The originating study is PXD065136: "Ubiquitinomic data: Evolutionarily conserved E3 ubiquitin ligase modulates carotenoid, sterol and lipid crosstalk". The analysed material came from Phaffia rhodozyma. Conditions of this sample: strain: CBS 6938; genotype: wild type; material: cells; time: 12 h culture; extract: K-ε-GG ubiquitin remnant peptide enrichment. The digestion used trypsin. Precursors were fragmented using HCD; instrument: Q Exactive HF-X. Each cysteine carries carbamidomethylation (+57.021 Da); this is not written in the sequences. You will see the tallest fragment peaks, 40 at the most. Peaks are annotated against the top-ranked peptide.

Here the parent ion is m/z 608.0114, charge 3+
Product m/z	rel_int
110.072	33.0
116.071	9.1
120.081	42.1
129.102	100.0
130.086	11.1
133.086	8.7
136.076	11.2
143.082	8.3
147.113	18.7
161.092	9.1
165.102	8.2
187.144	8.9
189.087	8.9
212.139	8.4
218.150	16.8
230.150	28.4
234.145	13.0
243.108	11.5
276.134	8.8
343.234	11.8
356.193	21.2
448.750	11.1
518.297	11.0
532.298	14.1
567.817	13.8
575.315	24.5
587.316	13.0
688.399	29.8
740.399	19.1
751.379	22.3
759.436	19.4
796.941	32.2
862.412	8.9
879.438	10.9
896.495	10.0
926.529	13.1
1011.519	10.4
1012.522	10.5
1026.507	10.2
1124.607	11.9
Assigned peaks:
y1: 147.113
y2: 218.150
y5: 518.297
y6: 575.315
y7: 688.399
y8: 759.436
y9: 896.495
y9++: 448.750
y10: 1011.519
y11: 1124.607
y14++: 740.399
y15++: 796.941
b2: 230.150
b3: 343.234
b8: 926.529
b9++: 532.298
b10++: 567.817
y1-H2O: 129.102
y1-NH3: 130.086
b2-H2O: 212.139
internal NQ: 243.108
internal LNQ: 356.193
Imm-H: 110.072
y10 isotope: 1012.522
Interpretation: TKLNQIIDHALGTAQAK [99%]
Modifications: none; Elemental formula: C79H136N24O25; Calculated mass: 1821.0108 Da; Precursor mass error: +0.8 ppm; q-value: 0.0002; Protein's organism: Phaffia rhodozyma